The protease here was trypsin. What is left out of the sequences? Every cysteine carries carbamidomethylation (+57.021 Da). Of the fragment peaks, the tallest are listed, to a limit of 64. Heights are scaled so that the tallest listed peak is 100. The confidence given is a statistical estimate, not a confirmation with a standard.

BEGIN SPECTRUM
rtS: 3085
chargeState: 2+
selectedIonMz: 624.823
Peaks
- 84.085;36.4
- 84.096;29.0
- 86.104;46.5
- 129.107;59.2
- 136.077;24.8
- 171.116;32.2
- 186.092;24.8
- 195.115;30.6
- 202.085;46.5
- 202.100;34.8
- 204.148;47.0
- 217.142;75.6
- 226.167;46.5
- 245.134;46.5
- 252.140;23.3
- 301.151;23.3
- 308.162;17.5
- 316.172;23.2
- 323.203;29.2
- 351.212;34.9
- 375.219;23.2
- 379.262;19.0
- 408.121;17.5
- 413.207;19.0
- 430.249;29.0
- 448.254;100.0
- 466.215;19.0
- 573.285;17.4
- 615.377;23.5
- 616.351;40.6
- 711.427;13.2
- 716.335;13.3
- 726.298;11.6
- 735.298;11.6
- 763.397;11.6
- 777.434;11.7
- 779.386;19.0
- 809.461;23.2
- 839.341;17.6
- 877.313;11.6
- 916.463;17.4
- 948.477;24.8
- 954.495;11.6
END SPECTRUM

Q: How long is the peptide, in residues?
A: 12 amino acid residues.

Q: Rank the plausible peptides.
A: {"SNVGQFPAPFGK": 0.99}

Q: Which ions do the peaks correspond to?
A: 448.254 = y4, 202.085 = b2, 616.351 = y6, 351.212 = y3, 430.249 = y4-H2O, 948.477 = y9, 301.151 = b3, 316.172 = int FPA, 763.397 = y7

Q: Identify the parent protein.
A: Potassium transporter TrkA (EGM89_03225, A0AB74KL48, Helicobacter pylori), residues 225 to 236; the same sequence is also encoded elsewhere (other genes: 39).

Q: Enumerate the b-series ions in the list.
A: b2 and b3.

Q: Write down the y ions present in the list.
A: y3, y4, y6, y7 and y9.

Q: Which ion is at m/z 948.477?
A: For m/z 948.477, the assignment is y9: the last 9 residues (GQFPAPFGK), charge 1+.